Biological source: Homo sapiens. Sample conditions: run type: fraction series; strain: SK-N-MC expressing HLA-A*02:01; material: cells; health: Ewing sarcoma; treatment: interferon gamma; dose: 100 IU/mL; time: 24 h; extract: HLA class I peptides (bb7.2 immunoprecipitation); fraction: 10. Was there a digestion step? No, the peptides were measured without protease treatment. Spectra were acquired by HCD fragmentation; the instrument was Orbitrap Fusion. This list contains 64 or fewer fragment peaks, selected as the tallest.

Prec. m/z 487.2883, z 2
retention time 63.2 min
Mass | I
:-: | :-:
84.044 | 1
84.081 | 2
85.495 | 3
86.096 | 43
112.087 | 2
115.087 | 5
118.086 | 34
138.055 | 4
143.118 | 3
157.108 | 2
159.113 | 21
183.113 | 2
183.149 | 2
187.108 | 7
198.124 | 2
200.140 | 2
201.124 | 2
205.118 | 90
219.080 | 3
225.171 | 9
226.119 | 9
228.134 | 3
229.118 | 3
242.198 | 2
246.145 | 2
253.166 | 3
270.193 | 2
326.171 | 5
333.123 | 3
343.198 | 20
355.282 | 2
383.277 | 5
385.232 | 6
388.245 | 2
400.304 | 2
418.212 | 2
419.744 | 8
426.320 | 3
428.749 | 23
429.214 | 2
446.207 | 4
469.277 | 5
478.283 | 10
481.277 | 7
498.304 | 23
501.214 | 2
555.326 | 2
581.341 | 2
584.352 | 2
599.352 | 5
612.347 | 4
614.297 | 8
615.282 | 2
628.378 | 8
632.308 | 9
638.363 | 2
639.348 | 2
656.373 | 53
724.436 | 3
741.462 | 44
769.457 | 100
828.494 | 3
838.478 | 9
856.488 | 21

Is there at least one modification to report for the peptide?
No.

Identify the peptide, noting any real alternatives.
RILDTGISV (high)

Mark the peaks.
118.086 y1 | 205.118 y2 | 270.193 b2 | 383.277 b3 | 498.304 b4 | 599.352 b5 | 656.373 b6 | 769.457 b7 | 385.232 b7++ | 856.488 b8 | 428.749 b8++ | 187.108 y2-H2O | 253.166 b2-NH3 | 481.277 b4-NH3 | 581.341 b5-H2O | 638.363 b6-H2O | 639.348 b6-NH3 | 838.478 b8-H2O | 419.744 b8-H2O++ | 242.198 a2 | 355.282 a3 | 628.378 a6 | 741.462 a7 | 828.494 a8 | 478.283 precursor-H2O++ | 183.113 int. IS-H2O | 201.124 int. IS | 229.118 int. LD | 86.096 imm. L/I | 112.087 imm. R-NH3

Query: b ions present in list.
b2, b3, b4, b5, b6, b7 and b8.

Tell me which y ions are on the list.
y1 and y2.

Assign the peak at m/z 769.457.
You are looking at b7 at m/z 769.457, which corresponds to the first 7 residues (RILDTGI), charge 1+.

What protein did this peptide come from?
Nipped-B-like protein (NIPBL, Q6KC79), residues 1856 to 1864.